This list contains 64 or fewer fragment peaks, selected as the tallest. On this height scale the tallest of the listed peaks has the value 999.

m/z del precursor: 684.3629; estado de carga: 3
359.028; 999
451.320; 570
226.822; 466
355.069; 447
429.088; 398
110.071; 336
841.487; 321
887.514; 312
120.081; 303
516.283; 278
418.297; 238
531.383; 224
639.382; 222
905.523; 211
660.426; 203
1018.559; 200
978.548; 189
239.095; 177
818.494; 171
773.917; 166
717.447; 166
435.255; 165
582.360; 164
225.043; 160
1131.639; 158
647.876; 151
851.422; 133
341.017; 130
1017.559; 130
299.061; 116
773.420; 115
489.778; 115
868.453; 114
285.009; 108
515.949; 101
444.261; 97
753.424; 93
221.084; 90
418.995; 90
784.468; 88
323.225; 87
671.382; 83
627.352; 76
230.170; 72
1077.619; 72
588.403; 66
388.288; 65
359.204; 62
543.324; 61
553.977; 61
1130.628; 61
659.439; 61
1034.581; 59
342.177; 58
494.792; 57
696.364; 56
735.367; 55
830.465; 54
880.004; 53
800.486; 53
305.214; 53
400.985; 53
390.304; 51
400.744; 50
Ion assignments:
  451.320 y1+ +K[+304.2071]
  582.360 y2+ +M
  639.382 y3+ +G
  753.424 y4+ +N
  868.453 y5+ +D
  418.297 b1+ +[+304.2071]-I
  531.383 b2+ +I
  660.426 b3+ +E
  717.447 b4+ +G
  818.494 b5+ +T
  905.523 b6+ +S
  851.422 y5-NH3+
  800.486 b5-H2O+
  887.514 b6-H2O+
  1034.581 b7-H2O+
  390.304 a1+
  120.081 immonium F
  305.214 whole tag
Peptide call: [+304.2071]-IIEGTSFMDNGMK[+304.2071] [near certain, 99%]
Monoisotopic mass: 2050.0724 Da | Explained intensity: 32% | Backbone bonds with an ion: 11 of 12 | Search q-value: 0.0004 | Taxon: Bdellovibrio bacteriovorus | Neutral mass: 2050.067 Da | Order not shown by the fragments: F7-M8

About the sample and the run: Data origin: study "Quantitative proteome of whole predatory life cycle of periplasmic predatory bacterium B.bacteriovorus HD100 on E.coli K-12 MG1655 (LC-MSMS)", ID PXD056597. Source species: Bdellovibrio bacteriovorus HD100. Experimental condition: strain: HD100 and K-12 MG1655; material: cell pellet; genotype: wild type; medium: Ca/HEPES buffer. Proteins were digested with trypsin. The instrument used was Orbitrap Fusion Lumos.